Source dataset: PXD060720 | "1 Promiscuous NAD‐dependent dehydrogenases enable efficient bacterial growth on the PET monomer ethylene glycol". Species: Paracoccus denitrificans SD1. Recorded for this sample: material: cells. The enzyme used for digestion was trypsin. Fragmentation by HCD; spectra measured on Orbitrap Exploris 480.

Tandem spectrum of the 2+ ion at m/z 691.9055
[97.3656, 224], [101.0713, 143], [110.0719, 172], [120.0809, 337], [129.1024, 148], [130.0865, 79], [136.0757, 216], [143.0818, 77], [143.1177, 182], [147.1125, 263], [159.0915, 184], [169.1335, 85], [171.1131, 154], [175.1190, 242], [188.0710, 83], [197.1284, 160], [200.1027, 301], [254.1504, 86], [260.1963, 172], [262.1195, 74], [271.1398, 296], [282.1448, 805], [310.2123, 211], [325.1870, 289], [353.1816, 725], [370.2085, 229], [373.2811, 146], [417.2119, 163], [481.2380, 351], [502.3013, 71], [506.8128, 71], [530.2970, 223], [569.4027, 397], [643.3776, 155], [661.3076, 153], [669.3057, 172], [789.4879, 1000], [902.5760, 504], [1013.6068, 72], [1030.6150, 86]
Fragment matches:
| m/z | ion |
|---|---|
| 147.1125 | y1 +K |
| 260.1963 | y2 +I |
| 373.2811 | y3 +I |
| 569.4027 | y5 +PV |
| 789.4879 | y7 +GY |
| 902.5760 | y8 +I |
| 282.1448 | b3 +[Gln->pyro-Glu]-QVA |
| 353.1816 | b4 +A |
| 481.2380 | b5 +Q |
| 129.1024 | y1-H2O |
| 130.0865 | y1-NH3 |
| 1013.6068 | y9-NH3 |
| 254.1504 | a3 |
| 325.1870 | a4 |
| 143.0818 | AA internal |
| 143.1177 | VA-CO internal |
| 169.1335 | PV-CO internal |
| 171.1131 | VA internal |
| 197.1284 | PV internal |
| 200.1027 | AQ internal |
| 271.1398 | AAQ internal |
| 310.2123 | PVI internal |
| 370.2085 | VAAQ internal |
| 417.2119 | GYPV internal |
| 101.0713 | immonium Q |
| 136.0757 | immonium Y |
Call: [Gln->pyro-Glu]-QVAAQIGYPVIIK (99%)
Modified residues: cyclisation to pyroglutamate on the N-terminus; Molecular formula: C66H107N15O17; Calculated monoisotopic mass: 1381.7969 Da; Mass error: -0.4 ppm; Matched intensity: 76%; Bond coverage: 8 of 12; Taxon: Paracoccus denitrificans; Precursor neutral mass: 1381.796 Da; Order taken from the database: Q1-A3, G7-Y8, P9-V10